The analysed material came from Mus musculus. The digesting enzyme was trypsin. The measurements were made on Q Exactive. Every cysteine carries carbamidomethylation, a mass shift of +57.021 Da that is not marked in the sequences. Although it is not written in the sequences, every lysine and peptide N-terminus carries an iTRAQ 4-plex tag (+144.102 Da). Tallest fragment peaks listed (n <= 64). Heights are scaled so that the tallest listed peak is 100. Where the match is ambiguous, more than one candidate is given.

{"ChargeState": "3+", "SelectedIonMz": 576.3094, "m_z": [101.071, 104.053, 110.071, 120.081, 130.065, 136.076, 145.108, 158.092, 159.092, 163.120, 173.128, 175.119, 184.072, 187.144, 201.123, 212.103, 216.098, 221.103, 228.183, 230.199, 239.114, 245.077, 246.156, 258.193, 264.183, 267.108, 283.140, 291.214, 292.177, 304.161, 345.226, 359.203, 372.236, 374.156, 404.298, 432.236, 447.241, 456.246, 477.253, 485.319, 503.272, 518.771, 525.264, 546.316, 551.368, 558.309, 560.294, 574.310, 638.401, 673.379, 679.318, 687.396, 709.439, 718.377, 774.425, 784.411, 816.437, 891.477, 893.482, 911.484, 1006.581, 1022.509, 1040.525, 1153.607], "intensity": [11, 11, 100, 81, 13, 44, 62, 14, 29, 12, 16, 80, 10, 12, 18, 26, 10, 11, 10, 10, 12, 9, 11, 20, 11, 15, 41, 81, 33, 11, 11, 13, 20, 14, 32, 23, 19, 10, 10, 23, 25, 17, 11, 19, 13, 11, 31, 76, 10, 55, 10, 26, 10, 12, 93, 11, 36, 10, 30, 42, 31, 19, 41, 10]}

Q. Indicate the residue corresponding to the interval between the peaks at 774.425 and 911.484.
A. The distance between the peaks is 137.059, which fits the residue mass of histidine (H), 137.059.

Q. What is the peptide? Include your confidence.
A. FPNAIEHTLQWAR [99%]

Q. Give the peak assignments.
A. 101.071 -> immonium Q; 110.071 -> immonium H; 120.081 -> immonium F; 145.108 -> whole tag; 158.092 -> y1-NH3+; 159.092 -> immonium W; 175.119 -> y1+; 212.103 -> int PN; 221.103 -> int HT-H2O; 239.114 -> int HT; 246.156 -> y2+; 264.183 -> a1+; 267.108 -> int EH; 283.140 -> int PNA; 292.177 -> b1+; 432.236 -> y3+; 447.241 -> y7-H2O++; 456.246 -> y7++; 477.253 -> b7++; 503.272 -> b3+; 518.771 -> b8-H2O++; 525.264 -> int PNAIE; 546.316 -> a4+; 560.294 -> y4+; 574.310 -> b4+; 673.379 -> y5+; 687.396 -> b5+; 718.377 -> y12++; 774.425 -> y6+; 816.437 -> b6+; 893.482 -> y7-H2O+; 911.484 -> y7+; 1022.509 -> y8-H2O+; 1040.525 -> y8+; 1153.607 -> y9+

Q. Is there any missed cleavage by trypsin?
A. Missed sites: 0.

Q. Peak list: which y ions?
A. y1, y2, y3, y4, y5, y6, y7, y8, y9 and y12.

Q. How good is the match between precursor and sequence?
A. Calc. m/z 576.3097, error -0.5 ppm.